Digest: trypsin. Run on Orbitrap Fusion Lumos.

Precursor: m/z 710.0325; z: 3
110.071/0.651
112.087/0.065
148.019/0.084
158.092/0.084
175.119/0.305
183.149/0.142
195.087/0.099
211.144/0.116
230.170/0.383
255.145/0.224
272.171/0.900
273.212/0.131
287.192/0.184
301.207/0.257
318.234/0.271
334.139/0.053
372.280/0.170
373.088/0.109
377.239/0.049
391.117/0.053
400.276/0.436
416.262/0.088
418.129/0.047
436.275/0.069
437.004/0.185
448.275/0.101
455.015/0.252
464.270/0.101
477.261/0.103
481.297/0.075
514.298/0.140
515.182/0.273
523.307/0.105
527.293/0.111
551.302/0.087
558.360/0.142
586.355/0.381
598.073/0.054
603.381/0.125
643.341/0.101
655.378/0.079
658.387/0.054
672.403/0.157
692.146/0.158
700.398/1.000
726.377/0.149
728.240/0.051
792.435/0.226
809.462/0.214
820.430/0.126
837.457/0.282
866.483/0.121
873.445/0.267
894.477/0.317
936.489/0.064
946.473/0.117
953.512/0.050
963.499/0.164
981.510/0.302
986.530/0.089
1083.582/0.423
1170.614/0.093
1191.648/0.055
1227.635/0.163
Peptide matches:
1. [TMT6plex]-GIWNHGSPLFM[Oxidation]EIEPR (99%)
Modifications: a TMT 6/10/11-plex tag on the N-terminus and oxidation on M11
Molecular formula: C94[13C]4H147N24[15N]O26S
Precursor mass error: -0.8 ppm
Fragment matches: b4 (700.40), y2 (272.17), imm(H) (110.07), b2 (400.28), y9-CH4SO (1083.58), intact tag (230.17), b3 (586.36), b6 (894.48), y1 (175.12), b7 (981.51), b5 (837.46), y7-CH4SO (873.45), y2-NH3 (255.15), a5 (809.46), b1 (287.19), a2 (372.28), b7-H2O (963.50), y11-CH4SO (1227.64), a4 (672.40), y6-CH4SO (726.38), a3 (558.36), internal PL-CO (183.15), y4 (514.30), b5-NH3 (820.43), a6 (866.48), internal PL (211.14), y5 (643.34), internal HG (195.09), y10-CH4SO (1170.61), y8-CH4SO (986.53), y1-NH3 (158.09), imm(R-NH3) (112.09), b9 (1191.65), a7 (953.51)